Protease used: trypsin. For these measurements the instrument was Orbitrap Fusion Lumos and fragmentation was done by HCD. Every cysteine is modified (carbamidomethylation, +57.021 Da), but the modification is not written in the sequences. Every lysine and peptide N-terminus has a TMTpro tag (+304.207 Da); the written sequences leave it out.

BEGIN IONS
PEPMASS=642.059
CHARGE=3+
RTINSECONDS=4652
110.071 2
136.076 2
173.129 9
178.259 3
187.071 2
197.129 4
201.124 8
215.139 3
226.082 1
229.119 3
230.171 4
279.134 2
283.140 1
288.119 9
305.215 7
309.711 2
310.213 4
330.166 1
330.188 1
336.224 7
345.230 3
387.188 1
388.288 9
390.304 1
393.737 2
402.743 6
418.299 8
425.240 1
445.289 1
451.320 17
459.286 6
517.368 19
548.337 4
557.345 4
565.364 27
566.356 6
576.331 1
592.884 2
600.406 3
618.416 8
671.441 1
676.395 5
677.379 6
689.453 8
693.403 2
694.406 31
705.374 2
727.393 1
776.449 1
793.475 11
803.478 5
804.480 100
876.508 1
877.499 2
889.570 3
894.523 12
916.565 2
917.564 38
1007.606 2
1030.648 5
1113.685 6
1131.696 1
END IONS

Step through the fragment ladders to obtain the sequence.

Precursor m/z = 642.059, charge = 3+, neutral mass = 1923.155 Da.

y series, C-terminal residue first, counted from water plus a proton (19.018):
y1 451.320: +432.302 = K(+304.21)
y2 565.364: +114.044 = N
y3 694.406: +129.042 = E
y4 793.475: +99.069 = V
y5 894.523: +101.048 = T
y6 1007.606: +113.083 = L/I
Difference between MH+ and the last y ion: 916.56 = residues left unassigned

b series | from N-terminus | start H+ (1.007):
b1 418.299: +417.292 = L/I with the terminal +304.21
b2 517.368: +99.069 = V
b3 618.416: +101.048 = T
b4 689.453: +71.037 = A
b5 804.480: +115.027 = D
b6 917.564: +113.084 = L/I
b7 1030.648: +113.084 = L/I
b8 1131.696: +101.048 = T

Match = LVTADIITVENK, mass (calc.) = 1923.154 Da. The steps do not tell L from I, so the letters chosen there are not shown by the ladders.

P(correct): 99%
Marked peaks: 804.480 b5; 917.564 b6; 694.406 y3; 565.364 y2; 517.368 b2; 451.320 y1; 894.523 y5; 793.475 y4; 173.129 int VT-CO; 288.119 int TAD; 418.299 b1; 618.416 b3; 201.124 int VT; 689.453 b4; 305.215 intact tag; 1113.685 b8-H2O; 677.379 y3-NH3; 676.395 y3-H2O; 1030.648 b7; 197.129 int IT-H2O; 548.337 y2-NH3; 215.139 int IT; 229.119 int DI; 889.570 a6; 600.406 b3-H2O; 187.071 int AD; 877.499 y5-NH3; 1007.606 y6; 330.166 int TVE; 876.508 y5-H2O; 776.449 y4-NH3; 390.304 a1; 387.188 int VTAD; 671.441 b4-H2O; 1131.696 b8